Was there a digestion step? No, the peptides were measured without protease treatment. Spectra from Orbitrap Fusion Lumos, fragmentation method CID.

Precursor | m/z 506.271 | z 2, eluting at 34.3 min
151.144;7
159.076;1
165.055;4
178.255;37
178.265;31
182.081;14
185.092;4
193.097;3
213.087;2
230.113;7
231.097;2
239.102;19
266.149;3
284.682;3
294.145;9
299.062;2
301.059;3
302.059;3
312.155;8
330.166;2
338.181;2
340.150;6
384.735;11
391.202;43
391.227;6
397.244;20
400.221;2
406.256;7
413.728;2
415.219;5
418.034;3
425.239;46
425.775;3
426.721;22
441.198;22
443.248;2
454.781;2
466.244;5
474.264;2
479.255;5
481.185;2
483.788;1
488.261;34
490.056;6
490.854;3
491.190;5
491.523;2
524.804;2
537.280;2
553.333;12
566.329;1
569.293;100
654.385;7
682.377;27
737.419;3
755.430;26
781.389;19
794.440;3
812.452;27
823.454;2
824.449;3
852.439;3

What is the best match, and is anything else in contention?
ETVLKTTGY 99%

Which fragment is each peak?
y5 at 569.29, b4-H2O at 425.24, b8-H2O at 812.45, y6 at 682.38, b7-H2O at 755.43, y4 at 441.20, y2 at 239.10, y1 at 182.08, b5-H2O at 553.33, b3-H2O at 312.16, b6-H2O at 654.39, y3 at 340.15, y7 2+ at 391.23, b2 at 231.10, b4 at 443.25, b2-H2O at 213.09, b3 at 330.17
Probably co-isolated: SAAPFAQRY (2+), giving b2 at 159.08, b3 at 230.11, y2 at 338.18, y3 at 466.24, y4 at 537.28, y7 at 852.44